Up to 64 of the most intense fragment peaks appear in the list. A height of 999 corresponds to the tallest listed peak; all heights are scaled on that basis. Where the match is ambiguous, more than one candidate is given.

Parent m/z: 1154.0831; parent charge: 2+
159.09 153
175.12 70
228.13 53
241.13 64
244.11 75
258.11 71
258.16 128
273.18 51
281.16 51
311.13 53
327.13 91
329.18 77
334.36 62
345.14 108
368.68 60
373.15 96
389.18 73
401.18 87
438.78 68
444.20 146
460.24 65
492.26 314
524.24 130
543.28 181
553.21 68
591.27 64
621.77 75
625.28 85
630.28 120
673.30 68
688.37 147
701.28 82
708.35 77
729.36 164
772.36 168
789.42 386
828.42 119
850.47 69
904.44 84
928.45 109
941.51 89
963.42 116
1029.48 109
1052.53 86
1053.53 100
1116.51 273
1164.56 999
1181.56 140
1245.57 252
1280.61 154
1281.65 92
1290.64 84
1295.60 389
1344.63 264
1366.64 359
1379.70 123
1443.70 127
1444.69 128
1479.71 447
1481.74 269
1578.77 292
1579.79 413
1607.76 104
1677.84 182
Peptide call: WVDTQVVLAMPYDTPVPGYR
Match probability: 99%
Modifications: none
Calculated monoisotopic mass: 2306.1405 Da
Error: +4.8 ppm
Intensity explained: 54%
Bond coverage: 12 of 19
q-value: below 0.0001
Precursor neutral mass: 2306.152 Da
Identified fragments: y10 = 1164.56 | y13 = 1479.71 | y14 isotope = 1579.79 | y11 = 1295.60 | y7 = 789.42 | y12 = 1366.64 | y4 = 492.26 | y14 = 1578.77 | y15 = 1677.84 | b6 = 729.36 | immonium W = 159.09 | y6 = 688.37 | internal VDTQ = 444.20 | a2 = 258.16 | b5 = 630.28 | b7 = 828.42 | b8 = 941.51 | b3 = 401.18 | y19-NH3^2+ = 1052.53 | y8 = 904.44 | internal TQV = 329.18 | y1 = 175.12 | internal QV = 228.13
Probable second peptide in the scan: WGEAGAEYVVESTGVFTTM(+15.99)EK/2 at m/z 1154.02, with b2 = 244.11 | b3 = 373.15 | y4 = 524.24 | y5 = 625.28 | b7 = 701.28 | y8 = 928.45 | b9 = 963.42 | y10 = 1116.51 | y11 = 1245.57 | y12 = 1344.63 | y13 = 1443.70

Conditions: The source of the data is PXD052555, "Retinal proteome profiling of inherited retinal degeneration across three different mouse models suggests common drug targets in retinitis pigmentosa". Species: Mus musculus. Sample conditions: material: retina; genotype: Pde6b rd10 homozygous; health: retinitis pigmentosa model; time: postnatal day 38; setting: dark rearing to postnatal day 28, then cyclic light rearing for 9 days; sex: female. Protease: trypsin. MS/MS on Q Exactive, fragmentation by HCD.